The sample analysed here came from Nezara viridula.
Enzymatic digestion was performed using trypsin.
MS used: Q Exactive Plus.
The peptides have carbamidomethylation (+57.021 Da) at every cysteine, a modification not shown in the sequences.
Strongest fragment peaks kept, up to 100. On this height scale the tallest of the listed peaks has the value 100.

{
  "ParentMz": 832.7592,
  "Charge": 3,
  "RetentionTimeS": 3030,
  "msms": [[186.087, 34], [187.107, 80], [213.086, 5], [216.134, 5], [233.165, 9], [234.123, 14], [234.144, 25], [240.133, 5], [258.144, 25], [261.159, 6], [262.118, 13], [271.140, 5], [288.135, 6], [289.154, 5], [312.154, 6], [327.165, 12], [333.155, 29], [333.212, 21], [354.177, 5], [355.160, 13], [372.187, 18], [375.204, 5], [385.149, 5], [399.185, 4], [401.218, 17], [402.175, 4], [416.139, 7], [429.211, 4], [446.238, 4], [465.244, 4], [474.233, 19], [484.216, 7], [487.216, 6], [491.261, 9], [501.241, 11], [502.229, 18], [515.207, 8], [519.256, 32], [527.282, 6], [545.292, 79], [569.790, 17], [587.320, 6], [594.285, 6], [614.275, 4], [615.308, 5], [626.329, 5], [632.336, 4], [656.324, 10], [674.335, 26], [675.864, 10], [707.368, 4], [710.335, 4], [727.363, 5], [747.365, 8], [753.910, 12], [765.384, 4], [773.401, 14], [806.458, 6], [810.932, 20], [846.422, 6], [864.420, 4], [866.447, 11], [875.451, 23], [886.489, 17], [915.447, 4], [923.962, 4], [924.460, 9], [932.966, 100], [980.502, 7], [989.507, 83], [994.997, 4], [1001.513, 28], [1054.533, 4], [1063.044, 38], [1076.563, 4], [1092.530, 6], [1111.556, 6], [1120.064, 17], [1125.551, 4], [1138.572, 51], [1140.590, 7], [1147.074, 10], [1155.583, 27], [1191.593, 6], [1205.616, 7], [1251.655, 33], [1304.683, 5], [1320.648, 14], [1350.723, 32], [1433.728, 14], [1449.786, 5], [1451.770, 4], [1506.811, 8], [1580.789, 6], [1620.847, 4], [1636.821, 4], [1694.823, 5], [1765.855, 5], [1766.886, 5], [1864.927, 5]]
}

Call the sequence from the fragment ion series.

The precursor ion (m/z 832.7592, charge 3+) has a neutral mass of 2495.256 Da.

y series, read from the C-terminus, starting from water plus a proton (19.018):
y2 234.144: +215.126 = a gap that could be K + S
y3 333.212: +99.068 = V
y5 545.292: +212.080 = a gap that could be D + P
y6 674.335: +129.043 = E
y7 773.401: +99.066 = V
y8 886.489: +113.088 = L/I
y9 1001.513: +115.024 = D
y10 1138.572: +137.059 = H
y11 1251.655: +113.083 = L/I
y12 1350.723: +99.068 = V
y13 1449.786: +99.063 = V
y14 1506.811: +57.025 = G
y15 1620.847: +114.036 = N
y17 1864.927: +244.080 = a gap that could be D + E, or M(+15.99) + P
From the final y ion to the full peptide (MH+): 631.34 = an unassigned stretch

b ladder as read from the N-terminus, with a proton (1.007) as the base:
b2 187.107: +186.100 = a gap that could be S + V
b3 258.144: +71.037 = A
b4 372.187: +114.043 = N
b5 519.256: +147.069 = F
b6 632.336: +113.080 = L/I
b7 747.365: +115.029 = D

Joining the ladders at b 747.365 and y 1620.847: 129.06 = E

That gives <186.100>ANFLDENGVVLHDLVE<212.080>V<215.126>; these steps do not settle the rest. Leu and Ile weigh the same, so both are written L.

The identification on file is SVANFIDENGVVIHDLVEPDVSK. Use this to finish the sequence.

- SV: calculated 186.100, observed 186.100
- PD: calculated 212.080, observed 212.080
- SK: calculated 215.127, observed 215.126
Calculated mass 2495.254 Da; observed 2495.256 Da.

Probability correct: 0.99
What each peak is: AN internal 186.09 | b2 187.11 | PD internal 213.09 | y2-18 216.13 | FI-28 internal 233.17 | NF-28 internal 234.12 | y2 234.14 | b3-18 240.13 | b3 258.14 | FI internal 261.16 | NF internal 262.12 | NGV internal 271.14 | PDV internal 312.15 | ANF internal 333.16 | y3 333.21 | b4-18 354.18 | b4-17 355.16 | b4 372.19 | NFI internal 375.20 | PDVS internal 399.19 | DENG internal 416.14 | ANFI internal 446.24 | VIHD internal 465.24 | a5 491.26 | b5-18 501.24 | b5-17 502.23 | b5 519.26 | y5-18 527.28 | y5 545.29 | y10^2+ 569.79 | b6-17 615.31 | y11^2+ 626.33 | b6 632.34 | y6-18 656.32 | y6 674.34 | y12^2+ 675.86 | b7 747.37 | y14^2+ 753.91 | y7 773.40 | y15^2+ 810.93 | y16-18^2+ 866.45 | y16^2+ 875.45 | y8 886.49 | y17-18^2+ 923.96 | y17-17^2+ 924.46 | y17^2+ 932.97 | y18-18^2+ 980.50 | y18^2+ 989.51 | y9 1001.51 | y19-17^2+ 1054.53 | y19^2+ 1063.04 | y20-17^2+ 1111.56 | y20^2+ 1120.06 | y10 1138.57 | y21-17^2+ 1147.07 | y21^2+ 1155.58 | y11 1251.66 | y12 1350.72 | y13 1449.79 | y14 1506.81 | y15 1620.85 | y17 1864.93